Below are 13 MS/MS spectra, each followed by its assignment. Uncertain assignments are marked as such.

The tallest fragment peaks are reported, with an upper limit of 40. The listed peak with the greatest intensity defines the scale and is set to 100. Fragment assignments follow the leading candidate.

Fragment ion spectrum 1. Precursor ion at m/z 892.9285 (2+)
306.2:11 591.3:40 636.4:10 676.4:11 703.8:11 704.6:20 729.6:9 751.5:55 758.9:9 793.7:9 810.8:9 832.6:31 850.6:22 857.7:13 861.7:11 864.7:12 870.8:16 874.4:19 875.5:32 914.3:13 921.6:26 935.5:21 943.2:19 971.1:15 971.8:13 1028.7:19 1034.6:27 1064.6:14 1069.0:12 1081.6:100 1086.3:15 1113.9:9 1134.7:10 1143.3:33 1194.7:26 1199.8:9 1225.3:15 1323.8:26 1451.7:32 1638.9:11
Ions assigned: y_5 636.4, y_6 751.5, y_7 850.6, y_8 921.6, y_9 1081.6, y_10 1194.7, y_11 1323.8, y_12 1451.7, b_4 591.3, b_5 704.6, b_6 864.7, b_7 935.5, b_8 1034.6, b_13 1638.9, y_9-NH3 1064.6, a_2 306.2, a_5 676.4
Top hit: (cam)-YLQEIC(cam)AVDQDFVK
Confidence: more likely than not, 70%
Alternative assignments: something else (less likely, 30%)

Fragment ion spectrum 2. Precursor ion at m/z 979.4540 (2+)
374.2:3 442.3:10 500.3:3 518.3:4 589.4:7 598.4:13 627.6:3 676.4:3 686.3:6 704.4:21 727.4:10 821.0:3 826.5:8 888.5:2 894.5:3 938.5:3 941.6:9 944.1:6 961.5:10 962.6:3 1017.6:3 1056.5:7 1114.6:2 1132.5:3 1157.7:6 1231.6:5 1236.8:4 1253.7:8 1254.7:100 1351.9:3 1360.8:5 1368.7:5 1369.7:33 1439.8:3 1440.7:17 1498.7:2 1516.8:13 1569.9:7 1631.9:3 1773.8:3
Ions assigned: y_4 442.3, y_6 598.4, y_7 727.4, y_8 826.5, y_9 941.6, y_10 1056.5, y_11 1157.7, y_12 1254.7, y_13 1369.7, y_14 1440.7, y_15 1569.9, y_16 2+ 821.0, y_17 2+ 894.5, b_5 518.3, b_6 589.4, b_7 704.4, b_10 1017.6, b_11 1132.5, b_12 1231.6, b_13 1360.8, b_15 1516.8, b_16 1631.9, b_18 1773.8, y_12-H2O 1236.8, b_5-H2O 500.3, b_7-H2O 686.3, b_11-H2O 1114.6, b_15-H2O 1498.7, a_7 676.4
Top hit: LGFAEADPTDDVEGVDAAR(+10)
Confidence: almost certain, 99%
Alternative assignments: n/a
Theoretical neutral mass: 1956.8940 Da; Protein match: Homoserine dehydrogenase (metL, A0A0H3K8E1)

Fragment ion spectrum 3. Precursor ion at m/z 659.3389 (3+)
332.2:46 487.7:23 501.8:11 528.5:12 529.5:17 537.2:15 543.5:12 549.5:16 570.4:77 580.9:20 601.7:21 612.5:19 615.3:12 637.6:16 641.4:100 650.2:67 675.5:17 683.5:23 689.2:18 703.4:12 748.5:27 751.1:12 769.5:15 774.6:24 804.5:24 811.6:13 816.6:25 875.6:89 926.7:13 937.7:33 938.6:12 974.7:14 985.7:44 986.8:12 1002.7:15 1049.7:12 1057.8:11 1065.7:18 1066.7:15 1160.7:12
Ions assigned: y_6 675.5, y_7 804.5, y_8 875.6, y_9 974.7, y_11 1160.7, y_11 2+ 580.9, y_12 2+ 637.6, b_6 703.4, b_7 816.6, b_9 1002.7, b_9 2+ 501.8, b_14 2+ 751.1
Top hit: MNKTDLIN(deam)AVAEQADLTK
Confidence: highly likely, 85%
Alternative assignments: something else (less likely, 15%)
Theoretical neutral mass: 1974.9932 Da; Protein match: DNA-binding protein HU (hup, Q99U17)

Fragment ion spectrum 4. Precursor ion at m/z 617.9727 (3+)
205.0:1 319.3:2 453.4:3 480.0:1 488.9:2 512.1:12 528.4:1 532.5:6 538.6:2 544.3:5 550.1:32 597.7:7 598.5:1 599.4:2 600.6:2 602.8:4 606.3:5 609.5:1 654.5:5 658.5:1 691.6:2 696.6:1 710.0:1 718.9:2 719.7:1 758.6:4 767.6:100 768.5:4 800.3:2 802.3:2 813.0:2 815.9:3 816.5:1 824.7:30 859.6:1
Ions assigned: y_11 2+ 532.5, y_12 2+ 597.7, y_13 2+ 654.5, y_15 2+ 767.6, y_15 3+ 512.1, y_16 2+ 824.7, y_16 3+ 550.1, y_15-H2O 2+ 758.6
Top hit: GFNPELMSATIHTPGGGR(+10)
Confidence: almost certain, 99%
Alternative assignments: n/a
Theoretical neutral mass: 1850.8973 Da; Protein match: N-acetyltransferase family protein (NWMN_2596, A0A0H3KAT2)

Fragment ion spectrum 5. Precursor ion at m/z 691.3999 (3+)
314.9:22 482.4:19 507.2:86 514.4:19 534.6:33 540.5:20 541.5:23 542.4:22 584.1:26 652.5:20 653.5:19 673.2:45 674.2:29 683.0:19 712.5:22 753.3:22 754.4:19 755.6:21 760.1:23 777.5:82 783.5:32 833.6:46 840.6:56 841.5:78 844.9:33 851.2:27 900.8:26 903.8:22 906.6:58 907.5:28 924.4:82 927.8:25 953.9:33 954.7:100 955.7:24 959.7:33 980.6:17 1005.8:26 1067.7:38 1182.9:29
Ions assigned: y_5 507.2, y_8 777.5, y_9 906.6, y_10 1005.8, y_17 2+ 844.9, b_5 514.4, b_8 755.6, b_10 954.7, b_11 1067.7, b_11 2+ 534.6, b_12 2+ 584.1, b_16 2+ 783.5, b_20 2+ 959.7, y_9 13C 907.5, b_10 13C 955.7
Top hit: TAIVEGLAQAIVEGNVPAAIK(+8)
Confidence: highly likely, 90%
Alternative assignments: n/a
Theoretical neutral mass: 2071.1769 Da; Protein match: ATP-dependent Clp protease ATP-binding subunit ClpL (clpL, Q99R88)

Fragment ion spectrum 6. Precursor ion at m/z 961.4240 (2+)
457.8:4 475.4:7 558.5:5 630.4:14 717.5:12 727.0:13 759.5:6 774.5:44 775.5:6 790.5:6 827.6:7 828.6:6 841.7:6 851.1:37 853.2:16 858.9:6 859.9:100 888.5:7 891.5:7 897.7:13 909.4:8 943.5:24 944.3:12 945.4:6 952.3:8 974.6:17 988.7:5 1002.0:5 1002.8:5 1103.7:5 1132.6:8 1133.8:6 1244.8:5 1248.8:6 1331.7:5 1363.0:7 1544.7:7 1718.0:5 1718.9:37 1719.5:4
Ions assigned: y_5 630.4, y_6 759.5, y_7 888.5, y_9 1132.6, y_14 2+ 853.2, parent-H2O 2+ 952.3, y_9 13C 1133.8
Top hit: SENEVDDMIEEPEKEK as its M+1 isotope
Confidence: highly likely, 90%
Alternative assignments: n/a
Theoretical neutral mass: 1919.8306 Da; Protein match: Uncharacterized protein (NWMN_0547, A0A0H3KEP4)

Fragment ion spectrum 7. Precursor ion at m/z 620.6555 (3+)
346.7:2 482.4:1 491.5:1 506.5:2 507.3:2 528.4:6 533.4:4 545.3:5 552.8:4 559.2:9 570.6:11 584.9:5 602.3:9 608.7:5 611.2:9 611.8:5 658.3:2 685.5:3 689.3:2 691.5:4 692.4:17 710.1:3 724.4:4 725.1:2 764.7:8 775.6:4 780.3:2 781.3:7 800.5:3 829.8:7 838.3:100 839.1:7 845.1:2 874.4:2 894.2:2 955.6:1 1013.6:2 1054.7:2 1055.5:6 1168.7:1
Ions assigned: y_4 545.3, y_5 692.4, y_5 2+ 346.7, y_13 2+ 838.3, b_6 689.3, b_9 1055.5, b_10 1168.7, b_10 2+ 584.9
Top hit: AIFNNEDK(+8)DIFYVQK(+8)
Confidence: highly likely, 90%
Alternative assignments: n/a
Theoretical neutral mass: 1858.9436 Da; Protein match: N-acetyltransferase family protein (NWMN_2596, A0A0H3KAT2)

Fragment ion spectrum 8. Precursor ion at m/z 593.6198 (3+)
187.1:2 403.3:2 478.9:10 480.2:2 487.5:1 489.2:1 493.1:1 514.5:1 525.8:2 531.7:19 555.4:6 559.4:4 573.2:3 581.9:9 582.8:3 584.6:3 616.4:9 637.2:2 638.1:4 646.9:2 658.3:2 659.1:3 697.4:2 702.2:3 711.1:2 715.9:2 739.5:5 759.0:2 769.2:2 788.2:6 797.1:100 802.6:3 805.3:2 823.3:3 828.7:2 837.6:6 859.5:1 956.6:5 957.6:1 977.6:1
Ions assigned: y_5 559.4, y_6 616.4, y_7 802.6, y_8 859.5, y_9 956.6, y_9 2+ 478.9, y_12 2+ 646.9, y_13 2+ 711.1, y_14 2+ 739.5, y_15 2+ 797.1, y_15 3+ 531.7, y_16 3+ 555.4, b_2 187.1, b_8 823.3, b_10-H2O 2+ 480.2, y_9 13C 957.6
Top hit: DAN(deam)GQQHAPGWGLDALK
Confidence: highly likely, 95%
Alternative assignments: n/a
Theoretical neutral mass: 1777.8384 Da; Protein match: Uncharacterized protein (NWMN_0347, A0A0H3K6W6)

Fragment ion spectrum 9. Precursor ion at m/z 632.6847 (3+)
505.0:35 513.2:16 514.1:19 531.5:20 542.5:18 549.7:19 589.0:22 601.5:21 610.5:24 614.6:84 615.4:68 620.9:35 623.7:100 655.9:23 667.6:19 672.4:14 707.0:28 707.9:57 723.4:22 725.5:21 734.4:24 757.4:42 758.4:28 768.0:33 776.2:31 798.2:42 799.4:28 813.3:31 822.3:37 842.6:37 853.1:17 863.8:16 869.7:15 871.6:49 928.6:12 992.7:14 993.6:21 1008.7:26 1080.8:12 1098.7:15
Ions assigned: y_6 667.6, y_7 798.2, y_8 869.7, y_10 2+ 513.2, y_16 2+ 842.6, b_9 928.6, b_10 2+ 514.1, b_11 1098.7, b_13 2+ 672.4, b_15 2+ 757.4, b_16 2+ 822.3, b_17 2+ or b_8 871.6, y_7 13C 799.4
Top hit: VIETPFIAGVAMNGIEVK(+8)
Confidence: highly likely, 90%
Alternative assignments: n/a
Theoretical neutral mass: 1895.0318 Da; Protein match: Flotillin-like protein FloA (floA, A6QHB6)

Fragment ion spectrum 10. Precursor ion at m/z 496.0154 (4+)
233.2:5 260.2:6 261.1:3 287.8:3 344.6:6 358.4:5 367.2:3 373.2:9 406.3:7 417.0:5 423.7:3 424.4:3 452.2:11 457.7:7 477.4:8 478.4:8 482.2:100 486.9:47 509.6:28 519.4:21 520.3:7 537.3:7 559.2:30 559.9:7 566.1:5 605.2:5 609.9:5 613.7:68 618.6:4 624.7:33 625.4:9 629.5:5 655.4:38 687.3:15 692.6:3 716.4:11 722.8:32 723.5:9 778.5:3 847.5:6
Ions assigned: y_8 2+ 452.2, y_9 2+ 509.6, y_10 2+ 559.2, y_10 3+ 373.2, y_11 2+ 624.7, y_13 2+ 722.8, b_4 424.4, b_5 537.3, b_9 2+ 482.2, b_4-H2O 406.3, b_5-H2O 519.4, b_7-NH3 716.4, b_8-NH3 847.5
Top hit: QGTHLPVMVDVTHSTGR(+10)K(+8)
Confidence: almost certain, 99%
Alternative assignments: n/a
Theoretical neutral mass: 1980.0330 Da; Protein match: DAHP synthetase-chorismate mutase (NWMN_1630, A0A0H3K927)

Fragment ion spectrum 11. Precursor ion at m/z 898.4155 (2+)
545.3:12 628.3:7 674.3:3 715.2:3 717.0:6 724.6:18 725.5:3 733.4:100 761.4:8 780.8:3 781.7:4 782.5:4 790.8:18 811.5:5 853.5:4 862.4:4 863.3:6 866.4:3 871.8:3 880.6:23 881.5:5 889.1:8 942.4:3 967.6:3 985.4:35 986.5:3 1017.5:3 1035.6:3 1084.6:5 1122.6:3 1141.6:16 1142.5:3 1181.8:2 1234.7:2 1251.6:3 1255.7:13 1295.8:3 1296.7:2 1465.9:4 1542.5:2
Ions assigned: y_4 545.3, y_5 674.3, y_6 761.4, y_8 985.4, y_9 1084.6, y_10 1141.6, y_11 1255.7, y_11 2+ 628.3, y_13 1465.9, y_13 2+ 733.4, y_14 2+ 790.8, b_8 811.5, b_10 1035.6, b_11 1122.6, b_12 1251.6, y_8-H2O 967.6, y_13-H2O 2+ 724.6, b_10-H2O 1017.5, b_12-NH3 1234.7, b_9-H2O or y_7-H2O 880.6, y_8 13C 986.5, y_10 13C 1142.5
Top hit: SQDPINGVSHSEWSSR(+10)
Confidence: almost certain, 99%
Alternative assignments: n/a
Theoretical neutral mass: 1794.8161 Da; Protein match: Haloacid dehalogenase-like hydrolase (NWMN_2054, A0A0H3K9Q4)

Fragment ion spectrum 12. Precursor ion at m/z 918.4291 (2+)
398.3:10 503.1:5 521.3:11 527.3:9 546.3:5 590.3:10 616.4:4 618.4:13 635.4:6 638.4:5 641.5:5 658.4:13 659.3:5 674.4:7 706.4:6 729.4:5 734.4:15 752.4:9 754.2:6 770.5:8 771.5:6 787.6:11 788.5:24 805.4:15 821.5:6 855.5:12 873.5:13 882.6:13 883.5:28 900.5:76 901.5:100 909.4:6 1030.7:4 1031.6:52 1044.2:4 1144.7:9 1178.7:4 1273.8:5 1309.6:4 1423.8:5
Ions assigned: y_3 398.3, y_4 527.3, y_5 658.4, y_6 821.5, y_8 1031.6, y_9 1144.7, y_10 1273.8, b_7 805.4, b_10 1178.7, b_11 1309.6, b_5-NH3 546.3, b_6-H2O 674.4, b_7-NH3 788.5, b_8-H2O or y_7-H2O 900.5, b_8-NH3 or y_7-NH3 901.5, parent-H2O 2+ 909.4, y_5 13C 659.3
Top hit: GNEFDELIPYMENVR(+10)
Confidence: almost certain, 98%
Alternative assignments: n/a
Theoretical neutral mass: 1834.8435 Da; Protein match: UDP-N-acetylmuramoylalanine--D-glutamate ligase (murD, A6QG83)

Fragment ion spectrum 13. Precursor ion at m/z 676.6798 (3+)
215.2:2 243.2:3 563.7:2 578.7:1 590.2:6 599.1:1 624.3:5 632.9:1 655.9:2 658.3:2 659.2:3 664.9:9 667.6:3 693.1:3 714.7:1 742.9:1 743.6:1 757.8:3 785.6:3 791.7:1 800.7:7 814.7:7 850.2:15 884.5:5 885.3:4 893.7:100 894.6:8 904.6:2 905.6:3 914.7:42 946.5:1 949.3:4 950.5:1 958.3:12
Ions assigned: y_14 2+ 800.7, y_15 2+ 850.2, y_16 2+ 914.7, b_9 949.3, y_16-H2O 2+ 905.6, b_13-H2O 2+ 664.9
Top hit: TVEVDGYNAIQVGFEDK(+8)K(+8)
Confidence: highly likely, 90%
Alternative assignments: n/a
Theoretical neutral mass: 2027.0182 Da; Protein match: Large ribosomal subunit protein uL3 (rplC, A6QJ92)

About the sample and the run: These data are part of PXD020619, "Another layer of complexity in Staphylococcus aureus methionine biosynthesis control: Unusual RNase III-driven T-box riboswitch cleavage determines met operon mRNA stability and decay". The analysed material came from Staphylococcus aureus subsp. aureus str. Newman. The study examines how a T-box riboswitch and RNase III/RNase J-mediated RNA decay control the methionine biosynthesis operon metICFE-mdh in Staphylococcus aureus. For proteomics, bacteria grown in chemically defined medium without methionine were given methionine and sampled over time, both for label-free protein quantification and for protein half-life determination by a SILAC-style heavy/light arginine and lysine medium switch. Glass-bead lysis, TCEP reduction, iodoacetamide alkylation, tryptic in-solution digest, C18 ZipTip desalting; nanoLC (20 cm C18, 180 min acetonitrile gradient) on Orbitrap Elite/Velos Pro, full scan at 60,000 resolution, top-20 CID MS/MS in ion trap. Protease: trypsin. MS2 resolution: low (0.5 m/z tolerance).